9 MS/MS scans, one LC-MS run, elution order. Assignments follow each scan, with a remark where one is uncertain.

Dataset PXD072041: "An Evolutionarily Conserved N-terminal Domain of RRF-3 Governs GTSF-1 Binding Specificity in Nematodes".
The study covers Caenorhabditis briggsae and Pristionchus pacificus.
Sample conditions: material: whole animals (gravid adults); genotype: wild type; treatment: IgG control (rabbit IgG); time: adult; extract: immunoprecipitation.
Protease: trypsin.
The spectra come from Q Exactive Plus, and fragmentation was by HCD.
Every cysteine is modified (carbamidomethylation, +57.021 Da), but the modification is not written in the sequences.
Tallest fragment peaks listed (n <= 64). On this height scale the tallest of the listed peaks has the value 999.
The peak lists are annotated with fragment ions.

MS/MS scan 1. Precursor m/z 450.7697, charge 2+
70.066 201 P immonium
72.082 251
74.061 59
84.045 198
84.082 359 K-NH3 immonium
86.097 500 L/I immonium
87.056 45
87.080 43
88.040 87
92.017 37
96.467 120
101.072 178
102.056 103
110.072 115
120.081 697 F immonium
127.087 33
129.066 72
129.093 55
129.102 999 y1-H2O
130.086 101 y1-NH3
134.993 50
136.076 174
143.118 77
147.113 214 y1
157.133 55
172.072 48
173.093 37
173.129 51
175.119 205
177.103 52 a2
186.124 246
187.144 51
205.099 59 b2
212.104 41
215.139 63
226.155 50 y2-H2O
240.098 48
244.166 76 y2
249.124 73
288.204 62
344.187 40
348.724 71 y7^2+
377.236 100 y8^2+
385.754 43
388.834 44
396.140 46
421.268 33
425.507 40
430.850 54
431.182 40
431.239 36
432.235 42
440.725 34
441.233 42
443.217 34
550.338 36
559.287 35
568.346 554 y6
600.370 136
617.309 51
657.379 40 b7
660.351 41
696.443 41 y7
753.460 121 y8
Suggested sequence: FGKPGLGPK
Estimated confidence: 75%
Runners-up: -

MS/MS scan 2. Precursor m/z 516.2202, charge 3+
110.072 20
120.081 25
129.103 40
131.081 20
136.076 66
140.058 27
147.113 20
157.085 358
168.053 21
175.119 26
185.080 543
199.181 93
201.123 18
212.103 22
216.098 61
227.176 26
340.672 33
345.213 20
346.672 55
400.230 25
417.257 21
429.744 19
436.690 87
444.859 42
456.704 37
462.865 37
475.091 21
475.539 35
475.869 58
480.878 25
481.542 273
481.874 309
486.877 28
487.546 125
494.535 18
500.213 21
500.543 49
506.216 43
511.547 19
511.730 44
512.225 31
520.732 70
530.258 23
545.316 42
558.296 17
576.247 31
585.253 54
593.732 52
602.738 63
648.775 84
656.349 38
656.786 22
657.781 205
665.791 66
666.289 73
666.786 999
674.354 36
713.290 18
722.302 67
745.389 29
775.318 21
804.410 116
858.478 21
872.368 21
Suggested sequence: unassigned

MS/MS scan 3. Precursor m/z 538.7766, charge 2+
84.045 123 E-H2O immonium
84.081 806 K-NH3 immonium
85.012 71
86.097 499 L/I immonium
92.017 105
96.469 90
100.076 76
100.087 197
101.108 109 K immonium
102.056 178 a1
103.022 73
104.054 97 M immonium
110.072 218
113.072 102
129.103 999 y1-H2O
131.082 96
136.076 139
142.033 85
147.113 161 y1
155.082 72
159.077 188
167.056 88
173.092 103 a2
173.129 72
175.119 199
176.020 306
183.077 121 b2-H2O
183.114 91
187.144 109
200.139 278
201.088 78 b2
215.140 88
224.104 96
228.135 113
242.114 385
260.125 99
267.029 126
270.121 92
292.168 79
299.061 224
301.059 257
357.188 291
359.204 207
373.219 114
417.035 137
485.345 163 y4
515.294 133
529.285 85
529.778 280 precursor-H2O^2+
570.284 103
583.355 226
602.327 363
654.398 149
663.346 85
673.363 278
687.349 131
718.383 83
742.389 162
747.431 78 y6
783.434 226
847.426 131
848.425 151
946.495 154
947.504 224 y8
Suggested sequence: EAEMMPLKK
Estimated confidence: 65%
Runners-up: -
Likely co-fragmented peptide: TSTLASGVPSR (2+), giving 175.12 y1 | 359.20 y3 | 515.29 y5 | 602.33 y6 | 673.36 y7

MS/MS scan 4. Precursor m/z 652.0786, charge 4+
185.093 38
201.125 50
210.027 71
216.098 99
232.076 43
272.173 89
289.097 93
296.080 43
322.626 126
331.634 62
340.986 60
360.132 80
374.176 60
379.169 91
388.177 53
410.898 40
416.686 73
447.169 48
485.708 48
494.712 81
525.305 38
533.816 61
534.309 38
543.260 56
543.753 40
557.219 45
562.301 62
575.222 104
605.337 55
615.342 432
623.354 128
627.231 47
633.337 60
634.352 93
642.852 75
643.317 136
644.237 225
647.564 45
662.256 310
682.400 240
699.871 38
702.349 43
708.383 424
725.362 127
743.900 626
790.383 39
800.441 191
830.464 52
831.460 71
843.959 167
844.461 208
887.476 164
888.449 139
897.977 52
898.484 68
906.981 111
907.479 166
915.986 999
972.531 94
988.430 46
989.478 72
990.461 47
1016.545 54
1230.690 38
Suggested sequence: unknown

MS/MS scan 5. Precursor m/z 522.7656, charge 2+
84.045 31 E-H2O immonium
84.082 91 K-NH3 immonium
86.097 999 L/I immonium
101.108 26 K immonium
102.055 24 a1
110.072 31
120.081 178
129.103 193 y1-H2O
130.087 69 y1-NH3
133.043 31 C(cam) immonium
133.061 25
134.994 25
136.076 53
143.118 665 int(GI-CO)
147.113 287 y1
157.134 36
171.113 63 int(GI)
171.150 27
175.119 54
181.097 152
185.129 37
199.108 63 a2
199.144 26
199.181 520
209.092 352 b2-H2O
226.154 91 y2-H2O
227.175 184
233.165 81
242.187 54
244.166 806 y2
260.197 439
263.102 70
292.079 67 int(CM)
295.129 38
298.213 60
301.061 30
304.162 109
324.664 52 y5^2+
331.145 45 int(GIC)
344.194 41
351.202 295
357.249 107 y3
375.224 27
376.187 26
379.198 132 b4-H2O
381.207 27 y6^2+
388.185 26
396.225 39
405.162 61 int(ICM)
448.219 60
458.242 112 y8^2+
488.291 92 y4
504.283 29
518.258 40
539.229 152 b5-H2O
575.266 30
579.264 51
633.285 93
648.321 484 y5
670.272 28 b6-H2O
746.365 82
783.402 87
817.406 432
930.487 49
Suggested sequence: EPGICMLPK
Estimated confidence: 99%
Runners-up: -
Protein match: Peptidase (WBGene00099287, A0A2A6BVJ8)

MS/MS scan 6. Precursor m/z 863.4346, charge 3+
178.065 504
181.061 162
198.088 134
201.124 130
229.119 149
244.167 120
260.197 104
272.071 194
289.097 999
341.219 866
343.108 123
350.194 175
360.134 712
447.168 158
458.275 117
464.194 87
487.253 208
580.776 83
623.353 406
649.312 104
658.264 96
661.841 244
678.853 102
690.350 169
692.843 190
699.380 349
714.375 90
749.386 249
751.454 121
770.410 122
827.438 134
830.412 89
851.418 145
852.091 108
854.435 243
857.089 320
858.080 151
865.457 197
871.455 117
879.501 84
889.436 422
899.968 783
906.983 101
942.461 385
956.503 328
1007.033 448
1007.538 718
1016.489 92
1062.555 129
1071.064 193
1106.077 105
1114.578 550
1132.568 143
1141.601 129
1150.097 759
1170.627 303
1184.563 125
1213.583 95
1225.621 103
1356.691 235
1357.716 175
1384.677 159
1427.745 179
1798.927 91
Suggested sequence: no reliable match

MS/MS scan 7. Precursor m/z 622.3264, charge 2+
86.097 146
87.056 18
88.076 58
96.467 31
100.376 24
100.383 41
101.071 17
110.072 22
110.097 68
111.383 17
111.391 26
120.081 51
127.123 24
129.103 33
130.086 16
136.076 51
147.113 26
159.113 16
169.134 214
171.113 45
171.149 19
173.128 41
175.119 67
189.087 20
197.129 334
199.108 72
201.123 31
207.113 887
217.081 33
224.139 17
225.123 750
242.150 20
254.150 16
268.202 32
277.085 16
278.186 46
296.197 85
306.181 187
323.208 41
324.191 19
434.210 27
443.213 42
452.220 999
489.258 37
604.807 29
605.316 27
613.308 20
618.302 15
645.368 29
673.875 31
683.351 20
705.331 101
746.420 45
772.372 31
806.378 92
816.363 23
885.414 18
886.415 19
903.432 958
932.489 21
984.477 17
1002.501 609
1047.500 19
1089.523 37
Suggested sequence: unassigned

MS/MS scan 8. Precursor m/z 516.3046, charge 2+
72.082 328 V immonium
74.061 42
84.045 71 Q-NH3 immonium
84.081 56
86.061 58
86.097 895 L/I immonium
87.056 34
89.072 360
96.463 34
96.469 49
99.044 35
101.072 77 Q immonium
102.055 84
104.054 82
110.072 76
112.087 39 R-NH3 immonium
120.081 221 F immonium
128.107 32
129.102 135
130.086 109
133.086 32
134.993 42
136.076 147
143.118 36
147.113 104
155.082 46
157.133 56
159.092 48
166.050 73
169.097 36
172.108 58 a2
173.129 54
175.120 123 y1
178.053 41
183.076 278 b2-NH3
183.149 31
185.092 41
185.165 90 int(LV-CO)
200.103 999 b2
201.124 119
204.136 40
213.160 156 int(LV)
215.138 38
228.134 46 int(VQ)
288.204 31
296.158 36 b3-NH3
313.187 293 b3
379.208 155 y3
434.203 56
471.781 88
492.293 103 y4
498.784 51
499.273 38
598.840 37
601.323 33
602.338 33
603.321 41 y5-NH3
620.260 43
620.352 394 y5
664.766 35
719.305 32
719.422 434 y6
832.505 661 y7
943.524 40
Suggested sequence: AQLVQLGFR
Estimated confidence: 95%
Runners-up: -
Protein match: Tryptophan--tRNA ligase, cytoplasmic (WBGene00101410, A0A2A6CRJ5)

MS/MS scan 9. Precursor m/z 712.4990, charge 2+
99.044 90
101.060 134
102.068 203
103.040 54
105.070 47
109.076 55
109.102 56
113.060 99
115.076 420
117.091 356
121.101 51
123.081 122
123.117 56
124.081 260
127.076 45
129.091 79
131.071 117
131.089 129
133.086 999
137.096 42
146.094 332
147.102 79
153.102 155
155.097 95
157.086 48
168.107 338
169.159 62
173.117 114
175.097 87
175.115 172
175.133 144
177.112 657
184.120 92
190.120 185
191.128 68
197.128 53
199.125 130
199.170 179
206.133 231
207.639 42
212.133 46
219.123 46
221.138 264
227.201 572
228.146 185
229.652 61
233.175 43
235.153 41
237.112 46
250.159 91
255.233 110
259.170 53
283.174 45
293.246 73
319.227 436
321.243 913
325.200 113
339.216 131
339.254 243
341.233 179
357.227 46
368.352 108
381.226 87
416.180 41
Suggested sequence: no peptide assigned